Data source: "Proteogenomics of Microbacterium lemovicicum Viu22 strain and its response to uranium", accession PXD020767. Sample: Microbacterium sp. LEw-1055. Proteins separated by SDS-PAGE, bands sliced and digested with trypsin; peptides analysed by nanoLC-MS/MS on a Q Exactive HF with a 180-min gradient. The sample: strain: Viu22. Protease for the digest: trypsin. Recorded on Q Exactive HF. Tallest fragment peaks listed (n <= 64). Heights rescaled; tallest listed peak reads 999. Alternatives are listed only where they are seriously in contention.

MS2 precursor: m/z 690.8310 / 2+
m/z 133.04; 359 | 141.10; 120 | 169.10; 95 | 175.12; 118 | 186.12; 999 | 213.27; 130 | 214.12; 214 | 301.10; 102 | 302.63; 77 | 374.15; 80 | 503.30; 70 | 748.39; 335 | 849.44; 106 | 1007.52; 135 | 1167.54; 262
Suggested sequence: NVC(cam)SATGSTSIQR [0.99]
PTMs: carbamidomethylation on C3; Error: +0.8 ppm; Cleavages seen: 6 of 12; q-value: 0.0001; Stretches of unproven order: N1-V2, S4-A5, G7-T9, S10-Q12
Interpreted peaks: 133.04 [Imm-C(cam)]; 175.12 [y1]; 186.12 [a2]; 214.12 [b2]; 374.15 [b3]; 503.30 [y4]; 748.39 [y7]; 849.44 [y8]; 1007.52 [y10]; 1167.54 [y11]